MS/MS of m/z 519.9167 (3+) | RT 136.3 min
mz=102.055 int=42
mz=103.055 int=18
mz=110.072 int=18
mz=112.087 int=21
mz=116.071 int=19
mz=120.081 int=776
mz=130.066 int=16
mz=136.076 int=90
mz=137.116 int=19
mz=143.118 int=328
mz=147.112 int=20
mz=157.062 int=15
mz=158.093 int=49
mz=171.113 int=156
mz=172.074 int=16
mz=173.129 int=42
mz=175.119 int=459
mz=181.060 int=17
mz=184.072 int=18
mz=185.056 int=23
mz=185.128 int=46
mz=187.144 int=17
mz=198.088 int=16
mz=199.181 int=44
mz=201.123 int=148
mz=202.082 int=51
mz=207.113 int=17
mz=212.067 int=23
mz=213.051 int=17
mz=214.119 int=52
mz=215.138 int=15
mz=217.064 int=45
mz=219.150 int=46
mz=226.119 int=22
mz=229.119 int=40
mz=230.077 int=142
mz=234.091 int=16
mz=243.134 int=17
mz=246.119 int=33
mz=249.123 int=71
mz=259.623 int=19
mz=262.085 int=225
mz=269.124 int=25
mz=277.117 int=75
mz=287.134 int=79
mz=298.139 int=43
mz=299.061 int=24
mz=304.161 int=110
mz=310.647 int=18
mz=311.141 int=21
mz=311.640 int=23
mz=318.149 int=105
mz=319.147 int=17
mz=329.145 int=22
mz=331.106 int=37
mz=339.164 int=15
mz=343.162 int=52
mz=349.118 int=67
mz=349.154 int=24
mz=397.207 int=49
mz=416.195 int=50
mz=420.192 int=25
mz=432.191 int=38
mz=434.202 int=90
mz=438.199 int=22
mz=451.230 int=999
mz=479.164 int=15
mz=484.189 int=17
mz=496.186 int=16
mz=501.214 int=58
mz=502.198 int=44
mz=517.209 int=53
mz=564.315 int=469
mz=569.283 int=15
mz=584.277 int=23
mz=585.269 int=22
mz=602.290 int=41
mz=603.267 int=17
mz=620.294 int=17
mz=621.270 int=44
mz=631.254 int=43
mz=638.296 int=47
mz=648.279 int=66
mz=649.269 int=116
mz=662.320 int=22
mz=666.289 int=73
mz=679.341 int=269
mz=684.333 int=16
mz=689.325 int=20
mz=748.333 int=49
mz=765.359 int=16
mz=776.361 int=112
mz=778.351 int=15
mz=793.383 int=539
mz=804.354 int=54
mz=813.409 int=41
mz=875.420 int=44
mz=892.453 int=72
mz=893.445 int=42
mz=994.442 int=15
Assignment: GIM(+15.99)NSFVNDIFER - 99%
Modifications: oxidation on M3
Monoisotopic mass: 1556.7293 Da
Mass error: -0.7 ppm
Share of listed intensity explained: 81%
Order not shown by the fragments: G1-I2, S5-F6
Fragment ions: 102.055 = imm(E) | 112.087 = imm(R-NH3) | 120.081 = imm(F) | 143.118 = a2+ | 158.093 = y1-NH3+ | 171.113 = b2+ | 175.119 = y1+ | 184.072 = internal-NS-H2O | 201.123 = internal-DI-CO | 202.082 = internal-NS | 214.119 = internal-VN | 226.119 = y3++ | 229.119 = internal-DI | 230.077 = internal-ND | 234.091 = internal-M(+15.99)N-CO | 249.123 = internal-FE-CO | 262.085 = internal-M(+15.99)N | 277.117 = internal-FE | 287.134 = y2-NH3+ | 304.161 = y2+ | 318.149 = b3+ | 329.145 = internal-VND | 331.106 = internal-M(+15.99)NS-H2O | 343.162 = internal-NDI | 349.118 = internal-M(+15.99)NS | 349.154 = internal-NSF | 432.191 = b4+ | 434.202 = y3-NH3+ | 451.230 = y3+ | 496.186 = internal-M(+15.99)NSF | 501.214 = b5-H2O+ | 502.198 = b5-NH3+ | 564.315 = y4+ | 602.290 = b6-CH4SO+ | 638.296 = a6+ | 648.279 = b6-H2O+ | 649.269 = b6-NH3+ | 662.320 = y5-NH3+ | 666.289 = b6+ | 679.341 = y5+ | 748.333 = b7-NH3+ | 765.359 = b7+ | 776.361 = y6-NH3+ | 793.383 = y6+ | 875.420 = y7-NH3+ | 892.453 = y7+

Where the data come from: Origin (species): Homo sapiens. The method of fragmentation was HCD.